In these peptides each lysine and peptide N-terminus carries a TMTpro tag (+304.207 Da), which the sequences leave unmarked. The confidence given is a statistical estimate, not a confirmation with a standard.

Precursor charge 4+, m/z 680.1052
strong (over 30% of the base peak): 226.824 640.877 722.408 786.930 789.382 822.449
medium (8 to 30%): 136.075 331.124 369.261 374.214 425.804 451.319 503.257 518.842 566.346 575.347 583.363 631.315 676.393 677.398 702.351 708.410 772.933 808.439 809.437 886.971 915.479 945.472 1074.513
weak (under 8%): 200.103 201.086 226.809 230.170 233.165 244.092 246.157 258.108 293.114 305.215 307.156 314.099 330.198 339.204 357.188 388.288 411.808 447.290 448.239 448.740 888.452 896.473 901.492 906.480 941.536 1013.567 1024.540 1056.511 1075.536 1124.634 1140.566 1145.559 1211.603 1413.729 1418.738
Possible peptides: {"KIWEDYEAEGVSAQEQAR": "99%"}
Mods: only the fixed ones
Molecular formula: C107[13C]14H187N27[15N]4O39
Explained intensity: 71%
Backbone bonds with an ion: 16 of 17
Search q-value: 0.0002
Observed mass: 2716.392 Da
Stretches of unproven order: A17-R18
Assigned peaks: {"136.08": "Imm-Y", "200.10": "int(AQ)", "201.09": "int(EA)", "246.16": "y2", "258.11": "int(QE)", "293.11": "int(YE)", "305.22": "intact tag", "307.16": "y5-18^2", "357.19": "y3-17", "369.26": "b1^2", "374.21": "y3", "425.80": "b2^2", "503.26": "y4", "518.84": "b3^2", "583.36": "b4^2", "631.32": "y5", "640.88": "b5^2", "702.35": "y6", "722.41": "b6^2", "786.93": "b7^2", "789.38": "y7", "822.45": "b8^2", "886.97": "b9^2", "888.45": "y8", "906.48": "b10-18^2", "915.48": "b10^2", "945.47": "y9", "1056.51": "y10-18", "1074.51": "y10", "1145.56": "y11"}

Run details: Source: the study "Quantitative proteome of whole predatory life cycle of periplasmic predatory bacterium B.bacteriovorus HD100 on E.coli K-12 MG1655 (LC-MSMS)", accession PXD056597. The sample was prepared from Bdellovibrio bacteriovorus HD100. Sample details: strain: HD100 and K-12 MG1655; material: cell pellet; genotype: wild type; medium: Ca/HEPES buffer. Protein cleavage by trypsin. Spectrometer: Orbitrap Fusion Lumos.